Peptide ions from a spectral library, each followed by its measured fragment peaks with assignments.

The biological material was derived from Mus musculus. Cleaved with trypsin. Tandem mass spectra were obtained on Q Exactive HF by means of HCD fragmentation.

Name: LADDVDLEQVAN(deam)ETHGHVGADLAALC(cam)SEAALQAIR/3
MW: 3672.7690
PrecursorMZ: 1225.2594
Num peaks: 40
157.13 15 a2
175.12 74 y1
185.13 40 b2
201.12 25 internal DL-CO
229.12 26 internal DL
300.15 30 b3
302.10 24 internal ADD
304.97 40
330.13 44 internal DDV
359.24 29 y3
401.17 33 internal ADDV
415.18 83 b4
445.15 35 internal DDVD
486.25 30
516.19 33
611.26 27 b6-H2O
629.27 71 b6
671.42 16 y6
742.47 26 y7
871.41 29 b8
958.53 49 y9
999.46 27 b9
1080.53 28 b10-H2O
1118.56 100 y10
1195.60 35 y23++
1211.68 45
1231.64 70 y11
1253.11 56 y24++
1274.57 26
1288.62 50 y25++
1302.67 95 y12
1338.15 38 y26++
1373.71 60 y13
1467.20 28
1486.79 50 y14
1580.75 26 y30++
1601.80 16 y15
1729.90 61 y17
1730.87 35
1828.94 16 y18
Probability correct: 98%